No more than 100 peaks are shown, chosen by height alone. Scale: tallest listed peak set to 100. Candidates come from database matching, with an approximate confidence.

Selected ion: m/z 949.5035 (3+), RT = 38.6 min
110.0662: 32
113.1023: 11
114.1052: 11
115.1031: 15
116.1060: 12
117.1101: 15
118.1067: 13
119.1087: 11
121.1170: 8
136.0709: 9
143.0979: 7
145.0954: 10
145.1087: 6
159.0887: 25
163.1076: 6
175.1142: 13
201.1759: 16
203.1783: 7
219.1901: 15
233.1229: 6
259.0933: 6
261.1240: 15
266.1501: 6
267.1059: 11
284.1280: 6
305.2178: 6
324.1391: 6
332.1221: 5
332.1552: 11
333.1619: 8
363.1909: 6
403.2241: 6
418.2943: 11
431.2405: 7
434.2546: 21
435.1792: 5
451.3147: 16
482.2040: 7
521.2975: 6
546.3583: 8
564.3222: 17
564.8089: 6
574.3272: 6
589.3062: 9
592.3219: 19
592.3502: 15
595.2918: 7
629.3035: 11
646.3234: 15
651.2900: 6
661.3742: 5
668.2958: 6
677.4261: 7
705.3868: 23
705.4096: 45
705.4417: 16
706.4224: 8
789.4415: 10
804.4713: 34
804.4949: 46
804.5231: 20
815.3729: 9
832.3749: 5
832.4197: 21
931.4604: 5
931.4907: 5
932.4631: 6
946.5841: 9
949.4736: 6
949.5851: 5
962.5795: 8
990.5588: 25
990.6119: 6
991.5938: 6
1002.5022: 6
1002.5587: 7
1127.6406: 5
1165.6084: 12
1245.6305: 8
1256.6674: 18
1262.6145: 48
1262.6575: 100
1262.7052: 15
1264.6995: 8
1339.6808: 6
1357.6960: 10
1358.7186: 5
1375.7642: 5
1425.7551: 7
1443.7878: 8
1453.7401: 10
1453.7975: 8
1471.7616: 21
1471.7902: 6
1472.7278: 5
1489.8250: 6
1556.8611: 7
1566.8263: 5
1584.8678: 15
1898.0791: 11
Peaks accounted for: y11 = 1262.61, b4 = 705.41, b5 = 804.47, b6 = 990.56, b10 = 1471.76, b1 = 434.25, b3 = 592.32, b8 = 1256.67, b7^2 = 564.32, y6 = 646.32, reporter = 117.11, reporter = 115.10, reporter = 118.11, reporter = 116.11, reporter = 113.10, reporter = 114.11, reporter = 119.11, b9 = 1357.70, b10-H2O = 1453.74, y5 = 589.31, y7-NH3 = 815.37, reporter = 121.12, internal HETN = 482.20, b2 = 521.30, y9 = 1002.50, b9-H2O = 1339.68, b11-H2O = 1566.83, y8 = 931.46, y13-NH3 = 1472.73
Peptide matches: {"[iTRAQ8plex]-ESALVWHETNIPYAVWGPESTR": "confident, 99%"}
Modified residues: an iTRAQ 8-plex tag on the N-terminus; Mass error: +19.1 ppm; Share of listed intensity explained: 36%; Order not fixed by the main ion series: P12-Y13, V15-W16, P18-R22

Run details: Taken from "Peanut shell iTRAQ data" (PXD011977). Organism(s): Arachis hypogaea. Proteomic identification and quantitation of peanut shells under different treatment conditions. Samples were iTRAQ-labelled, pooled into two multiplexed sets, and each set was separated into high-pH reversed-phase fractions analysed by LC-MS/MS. Conditions of this sample: run type: fraction series; material: shell; extract: high-pH reversed-phase peptide fraction; itraq channels: mixed treatment conditions. Proteolysis was carried out with trypsin. The mass spectrometer was TripleTOF 5600.